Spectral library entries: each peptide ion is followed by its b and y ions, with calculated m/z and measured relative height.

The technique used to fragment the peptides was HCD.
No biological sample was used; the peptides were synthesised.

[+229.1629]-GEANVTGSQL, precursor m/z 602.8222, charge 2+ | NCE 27
BEGIN PEAKS
132.102		2 [y(1)]
260.160		33 [y(2)]
347.193		10 [y(3)]
404.214		8 [y(4)]
416.234		3 [b(2)]
487.271		8 [b(3)]
505.262		18 [y(5)]
601.314		51 [b(4)]
604.330		2 [y(6)]
700.383		100 [b(5)]
801.430		77 [b(6)]
858.452		40 [b(7)]
945.484		43 [b(8)]
1073.542		6 [b(9)]
END PEAKS

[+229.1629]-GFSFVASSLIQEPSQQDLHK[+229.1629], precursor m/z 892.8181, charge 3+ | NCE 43
BEGIN PEAKS
257.171		9 [y(2)^2+]
287.192		7 [b(1)]
313.713		1 [y(3)^2+]
376.276		55 [y(1)]
434.260		12 [b(2)]
435.256		2 [y(5)^2+]
513.335		61 [y(2)]
521.292		27 [b(3)]
542.801		2 [y(7)^2+]
591.327		5 [y(8)^2+]
626.419		26 [y(3)]
668.361		100 [b(4)]
741.446		16 [y(4)]
767.429		73 [b(5)]
838.466		37 [b(6)]
869.504		5 [y(5)]
925.498		24 [b(7)]
997.563		2 [y(6)]
1012.530		27 [b(8)]
1084.595		4 [y(7)]
1125.614		12 [b(9)]
1181.648		14 [y(8)]
1238.698		6 [b(10)]
1310.690		2 [y(9)]
1366.757		2 [b(11)]
END PEAKS

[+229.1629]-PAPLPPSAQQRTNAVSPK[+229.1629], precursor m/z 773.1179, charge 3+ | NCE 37
BEGIN PEAKS
376.276		16 [y(1)]
398.260		69 [b(2)]
473.328		44 [y(2)]
495.313		7 [b(3)]
560.361		24 [y(3)]
608.397		52 [b(4)]
659.429		6 [y(4)]
686.899		8 [b(11)^2+]
758.426		11 [y(12)^2+]
806.952		12 [y(13)^2+]
829.962		5 [b(14)^2+]
844.509		4 [y(6)]
855.478		100 [y(14)^2+]
879.497		7 [b(15)^2+]
912.020		7 [y(15)^2+]
923.013		9 [b(16)^2+]
945.557		5 [y(7)]
960.572		50 [b(8)]
996.065		6 [y(17)^2+]
1216.689		4 [b(10)]
END PEAKS

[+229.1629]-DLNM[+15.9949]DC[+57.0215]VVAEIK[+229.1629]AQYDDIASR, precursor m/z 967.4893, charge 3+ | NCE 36
BEGIN PEAKS
175.119		18 [y(1)]
262.151		2 [y(2)]
333.188		5 [y(3)]
345.197		25 [b(1)]
446.272		52 [y(4)]
458.281		12 [b(2)]
561.299		35 [y(5)]
572.324		12 [b(3)]
676.326		5 [y(6)]
698.375		10 [y(10)^2+]
754.917		18 [y(11)^2+]
819.438		5 [y(12)^2+]
834.386		8 [b(5)]
839.389		10 [y(7)]
854.957		10 [y(13)^2+]
904.491		10 [y(14)^2+]
931.991		5 [b(12)^2+]
954.025		5 [y(15)^2+]
967.510		100 [b(13)^2+]
994.417		5 [b(6)]
1031.539		2 [b(14)^2+]
1034.041		18 [y(16)^2+]
1038.485		20 [y(9)]
1091.554		8 [y(17)^2+]
1093.486		8 [b(7)]
1170.584		5 [b(16)^2+]
1192.554		5 [b(8)]
1228.098		8 [b(17)^2+]
1363.675		2 [b(20)^2+]
1392.634		2 [b(10)]
1395.743		10 [y(10)]
1508.827		5 [y(11)]
1637.870		5 [y(12)]
1708.907		5 [y(13)]
END PEAKS

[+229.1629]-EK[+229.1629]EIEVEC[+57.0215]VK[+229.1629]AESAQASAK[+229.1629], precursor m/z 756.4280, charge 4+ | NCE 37
BEGIN PEAKS
358.739		9 [b(2)^2+]
359.213		16 [b(1)]
376.276		94 [y(1)]
423.260		83 [b(3)^2+]
447.313		53 [y(2)]
479.802		29 [b(4)^2+]
534.345		87 [y(3)]
544.324		100 [b(5)^2+]
593.858		36 [b(6)^2+]
605.382		78 [y(4)]
644.707		31 [b(10)^3+]
658.379		44 [b(7)^2+]
668.387		33 [b(11)^3+]
711.401		69 [b(12)^3+]
733.441		36 [y(5)]
738.394		50 [b(8)^2+]
740.411		53 [b(13)^3+]
764.090		26 [b(14)^3+]
774.461		20 [y(11)^2+]
787.929		17 [b(9)^2+]
804.478		28 [y(6)]
806.777		36 [b(15)^3+]
830.456		20 [b(16)^3+]
845.513		14 [b(3)]
854.477		26 [y(12)^2+]
891.510		39 [y(7)]
918.998		26 [y(13)^2+]
966.558		18 [b(10)^2+]
968.532		25 [y(14)^2+]
1020.552		29 [y(8)]
1033.054		28 [y(15)^2+]
1066.597		20 [b(12)^2+]
1087.640		18 [b(5)]
1089.596		15 [y(16)^2+]
1091.589		28 [y(9)]
1110.113		10 [b(13)^2+]
1145.632		12 [b(14)^2+]
1154.117		9 [y(17)^2+]
1209.661		13 [b(15)^2+]
1315.751		15 [b(7)]
END PEAKS

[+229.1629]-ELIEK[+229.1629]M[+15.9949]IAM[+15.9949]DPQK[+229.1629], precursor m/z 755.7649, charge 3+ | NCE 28
BEGIN PEAKS
359.213		6 [b(1)]
376.276		12 [y(1)]
472.297		6 [b(2)]
536.344		6 [b(5)^2+]
601.387		100 [y(3)]
609.862		6 [b(6)^2+]
666.404		12 [b(7)^2+]
701.923		12 [b(8)^2+]
716.414		12 [y(4)]
832.954		41 [b(10)^2+]
END PEAKS

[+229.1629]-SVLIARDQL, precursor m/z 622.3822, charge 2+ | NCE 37
BEGIN PEAKS
317.202		40 [b(1)]
416.271		50 [b(2)]
435.292		19 [b(6)^2+]
492.806		65 [b(7)^2+]
529.355		100 [b(3)]
531.289		5 [y(4)]
556.835		14 [b(8)^2+]
602.326		20 [y(5)]
642.439		85 [b(4)]
713.476		39 [b(5)]
715.410		28 [y(6)]
828.494		41 [y(7)]
927.562		30 [y(8)]
984.604		6 [b(7)]
END PEAKS

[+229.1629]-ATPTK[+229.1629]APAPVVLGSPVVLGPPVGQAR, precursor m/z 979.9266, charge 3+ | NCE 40
BEGIN PEAKS
175.119		19 [y(1)]
246.156		4 [y(2)]
301.207		32 [b(1)]
314.182		2 [y(6)^2+]
362.709		3 [y(7)^2+]
374.215		1 [y(3)]
402.255		38 [b(2)]
431.236		9 [y(4)]
479.310		32 [b(5)^2+]
514.829		77 [b(6)^2+]
563.355		18 [b(7)^2+]
598.874		100 [b(8)^2+]
600.355		14 [b(4)]
647.400		11 [b(9)^2+]
696.934		61 [b(10)^2+]
724.410		28 [y(7)]
746.469		28 [b(11)^2+]
781.432		42 [y(8)]
803.011		8 [b(12)^2+]
831.521		8 [b(13)^2+]
871.520		6 [y(18)^2+]
875.037		5 [b(14)^2+]
894.516		24 [y(9)]
957.613		15 [b(5)]
993.584		17 [y(10)]
1028.651		15 [b(6)]
1092.652		7 [y(11)]
1125.703		1 [b(7)]
1189.705		30 [y(12)]
1196.740		7 [b(8)]
1276.737		7 [y(13)]
1333.759		25 [y(14)]
1392.861		2 [b(10)]
1446.843		14 [y(15)]
1491.930		1 [b(11)]
1545.911		6 [y(16)]
1644.979		2 [y(17)]
1742.032		5 [y(18)]
1910.122		4 [y(20)]
END PEAKS

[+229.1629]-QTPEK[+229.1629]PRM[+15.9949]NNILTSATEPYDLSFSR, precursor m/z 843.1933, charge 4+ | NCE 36
BEGIN PEAKS
120.081		4 [imm. F]
175.119		9 [y(1)]
262.151		3 [y(2)]
358.229		6 [b(1)]
409.219		4 [y(3)]
459.276		4 [b(2)]
492.743		16 [y(8)^2+]
496.251		12 [y(4)]
521.818		4 [b(5)^2+]
557.640		9 [b(10)^3+]
595.334		15 [b(11)^3+]
609.336		28 [y(5)]
633.029		18 [b(12)^3+]
666.712		15 [b(13)^3+]
685.372		4 [b(4)]
695.722		10 [b(14)^3+]
719.401		9 [b(15)^3+]
724.362		22 [y(6)]
753.084		6 [b(16)^3+]
778.935		16 [b(9)^2+]
796.098		4 [b(17)^3+]
828.449		3 [b(18)^3+]
835.956		6 [b(10)^2+]
887.426		19 [y(7)]
892.498		7 [b(11)^2+]
949.040		9 [b(12)^2+]
984.479		100 [y(8)]
999.564		3 [b(13)^2+]
1043.080		6 [b(14)^2+]
1078.599		6 [b(15)^2+]
1113.521		12 [y(9)]
1129.122		3 [b(16)^2+]
1193.644		6 [b(17)^2+]
1214.569		19 [y(10)]
1285.606		6 [y(11)]
1372.638		6 [y(12)]
1473.686		7 [y(13)]
END PEAKS

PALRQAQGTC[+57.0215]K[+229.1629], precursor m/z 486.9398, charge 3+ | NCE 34
BEGIN PEAKS
169.097		30 [b(2)]
268.657		16 [y(2)^2+]
319.193		16 [b(6)^2+]
376.276		48 [y(1)]
383.222		19 [b(7)^2+]
411.733		10 [b(8)^2+]
536.306		74 [y(2)]
589.319		16 [y(8)^2+]
637.354		47 [y(3)]
645.861		59 [y(9)^2+]
681.380		100 [y(10)^2+]
694.376		46 [y(4)]
765.437		12 [b(7)]
END PEAKS